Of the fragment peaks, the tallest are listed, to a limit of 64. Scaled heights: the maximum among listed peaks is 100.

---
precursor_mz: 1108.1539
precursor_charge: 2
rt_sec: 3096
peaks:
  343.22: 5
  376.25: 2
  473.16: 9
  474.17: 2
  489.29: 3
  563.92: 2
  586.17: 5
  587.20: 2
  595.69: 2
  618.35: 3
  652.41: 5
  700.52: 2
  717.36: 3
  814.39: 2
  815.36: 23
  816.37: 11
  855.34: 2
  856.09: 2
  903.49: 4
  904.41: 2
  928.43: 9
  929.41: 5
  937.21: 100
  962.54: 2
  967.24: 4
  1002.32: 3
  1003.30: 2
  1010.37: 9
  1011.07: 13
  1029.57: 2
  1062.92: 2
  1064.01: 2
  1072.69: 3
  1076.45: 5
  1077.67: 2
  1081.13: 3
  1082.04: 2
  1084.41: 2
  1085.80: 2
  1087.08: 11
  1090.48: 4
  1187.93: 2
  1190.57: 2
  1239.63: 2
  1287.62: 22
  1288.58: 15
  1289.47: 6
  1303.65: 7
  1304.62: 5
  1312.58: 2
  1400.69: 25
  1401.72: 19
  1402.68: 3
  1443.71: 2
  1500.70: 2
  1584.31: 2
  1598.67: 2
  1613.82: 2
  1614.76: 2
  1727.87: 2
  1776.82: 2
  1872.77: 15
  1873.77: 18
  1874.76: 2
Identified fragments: 376.25 y_1, 489.29 y_2, 618.35 y_3, 717.36 y_4, 903.49 y_6, 1190.57 y_9, 1287.62 y_10, 1400.69 y_11, 1872.77 y_15, 937.21 y_15 2+, 343.22 b_1, 815.36 b_5, 928.43 b_6, 1312.58 b_10, 904.41 y_6 isotope, 929.41 b_6 isotope, 1288.58 y_10 isotope, 1401.72 y_11 isotope, 1873.77 y_15 isotope
Hits: {"[TMT6plex]-LPPYDIPGMVSVVELK[TMT6plex]": 0.99}
Modified residues: a TMT 6/10/11-plex tag on the N-terminus and a TMT 6/10/11-plex tag on K16
Error: +8.7 ppm
Intensity explained: 63%
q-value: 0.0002
Source protein: Nuclear pore complex protein Nup160 (NUP160, Q12769)
Residues whose order the peaks leave open: P2-D5, G8-V10, S11-V12

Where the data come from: Material from Homo sapiens was analysed. Sample conditions: material: cultured cells (cell lysate); medium: RPMI with 10% FBS. enzyme=trypsin. Instrument: Orbitrap Fusion Lumos, CID. Fragment tolerance: 0.5 m/z.